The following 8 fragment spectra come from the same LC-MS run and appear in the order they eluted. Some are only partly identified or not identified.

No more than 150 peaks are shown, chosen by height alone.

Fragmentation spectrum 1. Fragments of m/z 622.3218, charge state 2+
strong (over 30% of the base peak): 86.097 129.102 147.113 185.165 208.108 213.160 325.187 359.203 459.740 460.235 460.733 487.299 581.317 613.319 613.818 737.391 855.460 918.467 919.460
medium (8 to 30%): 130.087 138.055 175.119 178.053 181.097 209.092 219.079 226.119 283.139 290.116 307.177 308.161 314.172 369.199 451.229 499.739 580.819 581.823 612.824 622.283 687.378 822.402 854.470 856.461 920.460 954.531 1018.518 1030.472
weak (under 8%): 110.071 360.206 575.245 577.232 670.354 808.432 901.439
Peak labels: 86.097 Imm-L/I; 129.102 y1-H2O; 130.087 y1-NH3; 147.113 y1; 208.108 b2-H2O; 209.092 b2-NH3; 226.119 b2; 307.177 b3-H2O; 308.161 b3-NH3; 325.187 b3; 451.229 y8-H2O^2; 460.235 y8^2; 460.733 y8^2 isotope; 613.319 prec-H2O^2; 613.818 prec-H2O^2 isotope; 822.402 y7; 855.460 y8-CH4SO; 856.461 y8-CH4SO isotope; 901.439 y8-H2O; 919.460 y8; 920.460 y8 isotope; 954.531 y9-CH4SO; 1018.518 y9
Suggested sequence: QPVPGQ(+0.98)QM(+15.99)TLK [tentative, 40%] or QPVPGQQ(+0.98)M(+15.99)TLK [tentative, 40%]

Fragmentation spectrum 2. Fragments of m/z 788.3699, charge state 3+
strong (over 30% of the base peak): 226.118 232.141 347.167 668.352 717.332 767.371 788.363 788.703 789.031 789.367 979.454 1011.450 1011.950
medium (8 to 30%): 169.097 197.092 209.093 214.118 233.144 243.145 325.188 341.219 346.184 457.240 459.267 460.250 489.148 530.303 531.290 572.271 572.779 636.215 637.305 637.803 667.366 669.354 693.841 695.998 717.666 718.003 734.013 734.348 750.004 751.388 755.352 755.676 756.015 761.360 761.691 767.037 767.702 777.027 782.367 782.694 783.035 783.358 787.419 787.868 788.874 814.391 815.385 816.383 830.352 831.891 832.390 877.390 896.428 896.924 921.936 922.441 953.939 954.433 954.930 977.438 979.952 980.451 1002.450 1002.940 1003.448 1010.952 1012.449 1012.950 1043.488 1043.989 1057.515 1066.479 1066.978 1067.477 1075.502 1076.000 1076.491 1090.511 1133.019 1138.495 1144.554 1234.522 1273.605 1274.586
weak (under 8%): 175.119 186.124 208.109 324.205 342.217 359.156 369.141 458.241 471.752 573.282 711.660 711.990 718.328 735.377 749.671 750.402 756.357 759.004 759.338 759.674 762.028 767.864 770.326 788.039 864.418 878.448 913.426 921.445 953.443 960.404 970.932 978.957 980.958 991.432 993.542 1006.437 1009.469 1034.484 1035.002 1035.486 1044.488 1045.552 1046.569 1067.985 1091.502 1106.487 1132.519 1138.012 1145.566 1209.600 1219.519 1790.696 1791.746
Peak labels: 175.119 y1; 186.124 a2; 197.092 b2-NH3; 214.118 b2; 232.141 y2; 233.144 y2 isotope; 243.145 int(NK); 324.205 b3-H2O; 325.188 b3-NH3; 342.217 b3; 347.167 y3; 359.156 int(KDD); 457.240 b4; 458.241 b4 isotope; 460.250 y4; 489.148 int(DDEE); 531.290 y5; 572.271 b5; 572.779 y10^2; 573.282 y10^2 isotope; 637.305 y11^2; 637.803 y11^2 isotope; 668.352 y6; 669.354 y6 isotope; 693.841 y12^2; 717.332 y18^3; 717.666 y18^3 isotope; 718.003 y18^3 2nd isotope; 751.388 y7-CH4SO; 755.352 y19^3; 767.037 prec-CH4SO^3; 767.371 prec-CH4SO^3 isotope; 767.702 prec-CH4SO^3 2nd isotope; 782.367 prec-H2O^3; 782.694 prec-NH3^3; 783.035 prec-NH3^3 isotope; 815.385 y7; 816.383 y7 isotope; 830.352 b7; 831.891 y14^2; 832.390 y14^2 isotope; 864.418 y15-CH4SO^2; 896.428 y15^2; 896.924 y15^2 isotope; 921.936 y16-CH4SO^2; 922.441 y16-CH4SO^2 isotope; 953.939 y16^2; 954.433 y16^2 isotope; 954.930 y16^2 2nd isotope; 960.404 b8-NH3; 977.438 b8; 979.454 y17-CH4SO^2; 979.952 y17-CH4SO^2 isotope; 980.451 y17-CH4SO^2 2nd isotope; 980.958 y17-CH4SO^2 3rd isotope; 1002.450 y17-H2O^2; 1002.940 y17-NH3^2; 1003.448 y17-NH3^2 isotope; 1011.450 y17^2; 1011.950 y17^2 isotope; 1012.449 y17^2 2nd isotope; 1012.950 y17^2 3rd isotope; 1057.515 y9; 1066.479 b18^2; 1066.978 b18^2 isotope; 1067.477 b18^2 2nd isotope; 1067.985 b18^2 3rd isotope; 1075.502 y18^2; 1076.000 y18^2 isotope; 1090.511 b9; 1132.519 y19^2; 1133.019 y19^2 isotope; 1144.554 y10; 1145.566 y10 isotope; 1209.600 y11-CH4SO; 1273.605 y11
Suggested sequence: VNKDDEEFIESNKM(+15.99)HAIN(+0.98)GR [fairly confident, 90%] or VNKDDEEFIESN(+0.98)KM(+15.99)HAINGR [doubtful, 10%]
Modified residues: oxidation on M14 and deamidation on N18
Intensity explained: 61%
Residues whose order the peaks leave open: N12-K13

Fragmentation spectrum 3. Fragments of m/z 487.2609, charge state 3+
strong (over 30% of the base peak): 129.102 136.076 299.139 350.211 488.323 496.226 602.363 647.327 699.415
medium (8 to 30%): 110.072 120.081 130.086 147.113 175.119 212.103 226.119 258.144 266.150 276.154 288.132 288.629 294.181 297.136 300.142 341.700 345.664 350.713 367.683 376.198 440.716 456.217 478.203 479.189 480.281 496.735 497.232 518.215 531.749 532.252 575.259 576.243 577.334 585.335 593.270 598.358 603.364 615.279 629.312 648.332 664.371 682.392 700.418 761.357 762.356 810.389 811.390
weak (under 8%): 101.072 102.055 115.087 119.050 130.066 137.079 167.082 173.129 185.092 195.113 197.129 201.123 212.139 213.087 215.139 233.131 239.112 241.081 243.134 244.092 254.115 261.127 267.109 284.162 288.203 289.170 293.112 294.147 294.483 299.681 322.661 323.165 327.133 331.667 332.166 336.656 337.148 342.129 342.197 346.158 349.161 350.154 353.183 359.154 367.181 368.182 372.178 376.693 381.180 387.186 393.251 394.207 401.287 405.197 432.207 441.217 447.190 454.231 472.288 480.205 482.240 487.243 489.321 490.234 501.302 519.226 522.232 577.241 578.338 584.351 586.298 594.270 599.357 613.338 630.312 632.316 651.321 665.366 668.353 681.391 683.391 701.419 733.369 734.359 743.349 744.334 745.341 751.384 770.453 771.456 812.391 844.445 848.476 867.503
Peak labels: 101.072 a1; 110.072 Imm-H; 175.119 y1; 212.103 b2-H2O; 213.087 b2-NH3; 266.150 int(PPA); 288.132 b5-H2O^2; 288.203 y2; 297.136 b5^2; 336.656 b6-H2O^2; 337.148 b6-NH3^2; 341.700 y6-NH3^2; 345.664 b6^2; 349.161 b3-H2O; 350.211 y6^2; 350.713 y6^2 isotope; 372.178 b7-H2O^2; 381.180 b7^2; 401.287 y3; 478.203 b4-H2O; 479.189 b4-NH3; 575.259 b5-H2O; 576.243 b5-NH3; 577.241 b5-NH3 isotope; 584.351 y5-H2O; 585.335 y5-NH3; 593.270 b5; 594.270 b5 isotope; 602.363 y5; 603.364 y5 isotope; 682.392 y6-NH3; 683.391 y6-NH3 isotope; 699.415 y6; 700.418 y6 isotope; 701.419 y6 2nd isotope; 743.349 b7-H2O; 744.334 b7-NH3; 745.341 b7-NH3 isotope; 761.357 b7; 762.356 b7 isotope; 770.453 y7; 771.456 y7 isotope; 867.503 y8
Suggested sequence: QTHQ(+0.98)PPAPNSLIR [confident, 98%]
Modified residues: deamidation on Q4
Intensity explained: 37%
Residues whose order the peaks leave open: Q1-P5, N9-S10

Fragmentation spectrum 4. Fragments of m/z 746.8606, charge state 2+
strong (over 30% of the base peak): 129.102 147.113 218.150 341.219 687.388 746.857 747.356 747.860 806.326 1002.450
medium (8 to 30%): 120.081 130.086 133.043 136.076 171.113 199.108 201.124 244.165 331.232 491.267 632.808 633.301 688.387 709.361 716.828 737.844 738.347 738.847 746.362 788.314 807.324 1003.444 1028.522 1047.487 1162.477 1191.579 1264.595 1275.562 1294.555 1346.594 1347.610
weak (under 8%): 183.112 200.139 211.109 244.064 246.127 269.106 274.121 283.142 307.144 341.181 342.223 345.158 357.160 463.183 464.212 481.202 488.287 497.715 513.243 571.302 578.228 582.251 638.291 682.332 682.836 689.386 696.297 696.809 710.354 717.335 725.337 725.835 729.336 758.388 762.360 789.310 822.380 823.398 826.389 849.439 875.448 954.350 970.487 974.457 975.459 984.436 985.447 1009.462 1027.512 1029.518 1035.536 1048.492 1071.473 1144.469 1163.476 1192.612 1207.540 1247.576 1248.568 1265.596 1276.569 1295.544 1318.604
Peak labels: 129.102 y1-H2O; 130.086 y1-NH3; 133.043 Imm-C(cam); 147.113 y1; 171.113 int(PT-CO); 199.108 int(PT); 200.139 y2-H2O; 201.124 a2; 211.109 b2-H2O; 218.150 y2; 246.127 int(C(+57.02)L-CO); 274.121 int(C(+57.02)L); 331.232 y3; 345.158 int(C(+57.02)LA); 357.160 int(PVC(+57.02)); 491.267 y4; 632.808 y12^2; 682.332 y13^2; 682.836 y13^2 isotope; 687.388 y6; 688.387 y6 isotope; 689.386 y6 2nd isotope; 737.844 prec-H2O^2; 738.347 prec-H2O^2 isotope; 738.847 prec-H2O^2 2nd isotope; 746.857 prec^2; 747.356 prec^2 isotope; 747.860 prec^2 2nd isotope; 788.314 b8-H2O; 806.326 b8; 807.324 b8 isotope; 974.457 a10; 975.459 a10 isotope; 984.436 b10-H2O; 985.447 b10-H2O isotope; 1002.450 b10; 1009.462 y9; 1144.469 b11-H2O; 1162.477 b11; 1163.476 b11 isotope; 1247.576 y12-NH3; 1264.595 y12; 1265.596 y12 isotope; 1275.562 b12; 1276.569 b12 isotope; 1318.604 a13; 1346.594 b13
Suggested sequence: EVGPTNADPVC(+57.02)LAK and a sodium ion in place of a proton (+21.982 Da), position not fixed by the fragments [fairly confident, 90%]

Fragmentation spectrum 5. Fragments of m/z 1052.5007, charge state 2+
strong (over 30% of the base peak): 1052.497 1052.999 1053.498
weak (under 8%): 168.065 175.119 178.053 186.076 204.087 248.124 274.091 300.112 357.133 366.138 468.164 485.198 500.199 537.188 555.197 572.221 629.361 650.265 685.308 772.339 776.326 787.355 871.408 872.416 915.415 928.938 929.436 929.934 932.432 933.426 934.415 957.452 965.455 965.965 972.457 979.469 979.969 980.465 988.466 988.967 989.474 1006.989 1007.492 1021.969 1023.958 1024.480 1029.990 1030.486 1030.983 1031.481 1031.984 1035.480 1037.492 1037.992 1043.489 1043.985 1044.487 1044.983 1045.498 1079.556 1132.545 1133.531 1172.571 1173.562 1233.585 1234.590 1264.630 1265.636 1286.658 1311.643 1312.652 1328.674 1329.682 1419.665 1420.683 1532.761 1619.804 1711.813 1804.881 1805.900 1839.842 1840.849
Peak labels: 248.124 y2; 300.112 b2; 357.133 b3; 468.164 b4-NH3; 485.198 b4; 555.197 b5-NH3; 572.221 b5; 685.308 b6; 772.339 b7; 776.326 y7; 871.408 b8; 872.416 b8 isotope; 928.938 b17^2; 929.436 b17^2 isotope; 929.934 b17^2 2nd isotope; 932.432 y8; 972.457 b9; 979.469 b18^2; 979.969 b18^2 isotope; 980.465 b18^2 2nd isotope; 1043.489 prec-H2O^2; 1043.985 prec-NH3^2; 1044.487 prec-NH3^2 isotope; 1044.983 prec-NH3^2 2nd isotope; 1052.497 prec^2; 1052.999 prec^2 isotope; 1053.498 prec^2 2nd isotope; 1132.545 y10; 1172.571 b11; 1233.585 y11; 1234.590 y11 isotope; 1311.643 b12-NH3; 1312.652 b12-NH3 isotope; 1328.674 b12; 1329.682 b12 isotope; 1532.761 y14; 1619.804 y15; 1804.881 y17; 1839.842 b17-NH3; 1840.849 b17-NH3 isotope
Suggested sequence: C(+39.99)RGQSISVTSIRPC(+57.02)AAETQ [leaning, 75%]

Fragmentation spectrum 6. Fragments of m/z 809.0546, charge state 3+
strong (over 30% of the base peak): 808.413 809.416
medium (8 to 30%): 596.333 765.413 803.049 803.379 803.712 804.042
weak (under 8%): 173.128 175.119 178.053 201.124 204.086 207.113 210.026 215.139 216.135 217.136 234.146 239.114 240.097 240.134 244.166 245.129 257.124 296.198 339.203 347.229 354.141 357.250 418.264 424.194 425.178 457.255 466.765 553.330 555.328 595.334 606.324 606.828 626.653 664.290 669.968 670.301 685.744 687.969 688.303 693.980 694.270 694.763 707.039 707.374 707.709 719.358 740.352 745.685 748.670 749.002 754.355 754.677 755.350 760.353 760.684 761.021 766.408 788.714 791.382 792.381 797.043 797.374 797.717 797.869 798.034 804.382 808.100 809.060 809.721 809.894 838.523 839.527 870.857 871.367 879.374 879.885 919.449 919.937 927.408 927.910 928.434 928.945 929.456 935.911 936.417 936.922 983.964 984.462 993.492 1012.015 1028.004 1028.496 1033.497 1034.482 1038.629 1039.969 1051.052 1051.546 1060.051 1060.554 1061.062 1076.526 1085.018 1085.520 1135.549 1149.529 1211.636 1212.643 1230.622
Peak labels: 201.124 y4-NH3^2; 216.135 y2-H2O; 234.146 y2; 239.114 b2-H2O; 240.097 b2-NH3; 257.124 b2; 347.229 y3; 354.141 b3-NH3; 418.264 y4; 424.194 b4-H2O; 425.178 b4-NH3; 555.328 y5; 803.049 prec-H2O^3; 803.379 prec-NH3^3; 803.712 prec-NH3^3 isotope; 804.042 prec-NH3^3 2nd isotope; 804.382 prec-NH3^3 3rd isotope; 809.060 prec^3; 838.523 y8; 839.527 y8 isotope; 919.449 y18-H2O^2; 919.937 y18-NH3^2; 928.434 y18^2; 983.964 y19-NH3^2; 984.462 y19-NH3^2 isotope; 1028.004 y20^2; 1038.629 y10; 1039.969 b20^2; 1076.526 y21-NH3^2; 1085.018 y21^2; 1085.520 y21^2 isotope
Suggested sequence: QQNAQGGFSSTQDTVVALHALSK, carrying a potassium ion in place of a proton (+37.956 Da) at an undetermined site [tentative, 40%]

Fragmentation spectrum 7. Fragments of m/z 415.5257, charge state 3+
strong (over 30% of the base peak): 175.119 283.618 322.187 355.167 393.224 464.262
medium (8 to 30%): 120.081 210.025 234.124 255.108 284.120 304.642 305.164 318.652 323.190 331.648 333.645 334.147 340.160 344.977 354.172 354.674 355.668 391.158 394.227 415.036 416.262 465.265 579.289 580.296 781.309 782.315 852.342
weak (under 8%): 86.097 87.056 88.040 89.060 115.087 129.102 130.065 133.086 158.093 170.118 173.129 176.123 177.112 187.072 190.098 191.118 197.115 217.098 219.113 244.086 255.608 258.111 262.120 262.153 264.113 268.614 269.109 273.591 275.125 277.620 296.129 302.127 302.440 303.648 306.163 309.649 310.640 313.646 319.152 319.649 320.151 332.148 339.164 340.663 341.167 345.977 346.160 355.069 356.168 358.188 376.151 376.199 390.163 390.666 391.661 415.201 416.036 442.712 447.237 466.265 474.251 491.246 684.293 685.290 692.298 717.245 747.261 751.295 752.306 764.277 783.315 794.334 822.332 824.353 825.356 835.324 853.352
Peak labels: 87.056 a1; 120.081 Imm-F; 158.093 y1-NH3; 175.119 y1; 176.123 y1 isotope; 191.118 int(AF-CO); 197.115 y3^2; 219.113 int(AF); 234.124 a2; 262.120 b2; 302.127 y5^2; 305.164 y2-NH3; 322.187 y2; 323.190 y2 isotope; 376.199 y3-NH3; 393.224 y3; 394.227 y3 isotope; 447.237 y4-NH3; 464.262 y4; 465.265 y4 isotope; 466.265 y4 2nd isotope; 764.277 b7-NH3; 781.309 b7; 782.315 b7 isotope; 783.315 b7 2nd isotope; 824.353 a8; 825.356 a8 isotope; 835.324 b8-NH3; 852.342 b8; 853.352 b8 isotope
Suggested sequence: NFPSPVDAAFR + an aluminium ion in place of three protons (+23.958 Da) (site open) [fairly confident, 90%]

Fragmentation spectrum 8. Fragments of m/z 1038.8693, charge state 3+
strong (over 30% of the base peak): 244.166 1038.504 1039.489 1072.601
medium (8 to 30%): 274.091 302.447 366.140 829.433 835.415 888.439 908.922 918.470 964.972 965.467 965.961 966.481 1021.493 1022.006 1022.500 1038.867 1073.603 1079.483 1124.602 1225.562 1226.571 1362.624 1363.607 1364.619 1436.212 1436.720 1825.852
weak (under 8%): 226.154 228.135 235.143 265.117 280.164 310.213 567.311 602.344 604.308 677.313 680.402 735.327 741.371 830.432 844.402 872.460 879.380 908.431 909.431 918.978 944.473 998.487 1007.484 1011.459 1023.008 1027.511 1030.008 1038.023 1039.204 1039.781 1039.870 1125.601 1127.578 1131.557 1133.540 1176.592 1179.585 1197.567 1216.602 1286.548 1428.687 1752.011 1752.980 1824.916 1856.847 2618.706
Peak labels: 226.154 y2-H2O; 244.166 y2; 310.213 int(PLV); 835.415 b7; 844.402 b14^2; 908.922 b15^2; 909.431 b15^2 isotope; 965.467 b16^2; 965.961 b16^2 isotope; 1038.867 prec^3; 1039.204 prec^3 isotope; 1072.601 y9; 1073.603 y9 isotope; 1176.592 b20^2; 1197.567 a10; 1225.562 b10; 1226.571 b10 isotope; 1362.624 b11; 1436.212 b24^2; 1436.720 b24^2 isotope; 1752.980 y15
Suggested sequence: FRVVSMDENFHPLN(+0.98)ELIPLVYIQDPK [leaning, 75%] or FRVVSMDEN(+0.98)FHPLNELIPLVYIQDPK [doubtful, 10%]

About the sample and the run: Organism(s): Homo sapiens. Conditions of this sample: material: depleted plasma; treatment: adalimumab; clinical group: axial spondyloarthritis, non-responder. The enzyme used for digestion was trypsin. The peptides were measured on Q Exactive HF.